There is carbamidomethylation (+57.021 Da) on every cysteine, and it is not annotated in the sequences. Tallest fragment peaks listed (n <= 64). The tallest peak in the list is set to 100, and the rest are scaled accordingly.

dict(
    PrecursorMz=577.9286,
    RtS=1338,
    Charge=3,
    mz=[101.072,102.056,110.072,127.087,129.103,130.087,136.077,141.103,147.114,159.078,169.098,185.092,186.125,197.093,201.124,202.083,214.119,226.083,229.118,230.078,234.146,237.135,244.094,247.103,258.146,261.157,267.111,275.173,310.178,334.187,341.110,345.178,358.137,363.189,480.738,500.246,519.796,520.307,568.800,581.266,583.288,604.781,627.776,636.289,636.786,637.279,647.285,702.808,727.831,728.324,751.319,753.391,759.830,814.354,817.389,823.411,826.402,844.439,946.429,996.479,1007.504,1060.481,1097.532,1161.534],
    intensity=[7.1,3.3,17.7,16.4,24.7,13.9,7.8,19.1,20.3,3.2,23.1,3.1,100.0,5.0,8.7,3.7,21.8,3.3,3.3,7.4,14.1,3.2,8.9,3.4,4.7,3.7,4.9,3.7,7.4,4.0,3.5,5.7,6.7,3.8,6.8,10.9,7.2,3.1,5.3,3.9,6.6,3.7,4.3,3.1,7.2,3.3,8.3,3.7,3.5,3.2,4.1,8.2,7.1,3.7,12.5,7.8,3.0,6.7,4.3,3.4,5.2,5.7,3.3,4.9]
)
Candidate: NVNDQTNEGIM[+15.9949]HESK
Est. probability: 99%
Not ruled out: -
Modifications: oxidation on M11
Molecular formula: C68H110N22O29S
Calculated mass: 1730.7530 Da
Mass error: +6.3 ppm
Share of listed intensity explained: 67%
Protein: Carbamoyl-phosphate synthase [ammonia], mitochondrial (CPS1, P31327)
Protein's organism: Homo sapiens
Precursor neutral mass: 1730.764 Da
Order taken from the database: N1-V2, D4-Q5, G9-I10
Explained peaks: y1 147.114, y2 234.146, y3 363.189, y4 500.246, y5 647.285, y7 817.389, y8 946.429, y9 1060.481, y10 1161.534, y10++ 581.266, y12++ 702.808, y13++ 759.830, b2 214.119, y1-H2O 129.103, y1-NH3 130.087, y3-H2O 345.178, y5-CH4SO 583.288, y7-CH4SO 753.391, y9-CH4SO 996.479, y10-CH4SO 1097.532, y11-H2O++ 636.289, y11-NH3++ 636.786, y13-CH4SO++ 727.831, y13-NH3++ 751.319, b2-NH3 197.093, a2 186.125, internal ND-CO 202.083, internal ND 230.078, internal DQ 244.094, internal HE 267.111, internal NDQ 358.137, immonium Q 101.072, immonium E 102.056, immonium H 110.072

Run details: Organism: Homo sapiens. Sample conditions: method: Q Exactive, LC-MS/MS. The experiment used HCD for fragmentation.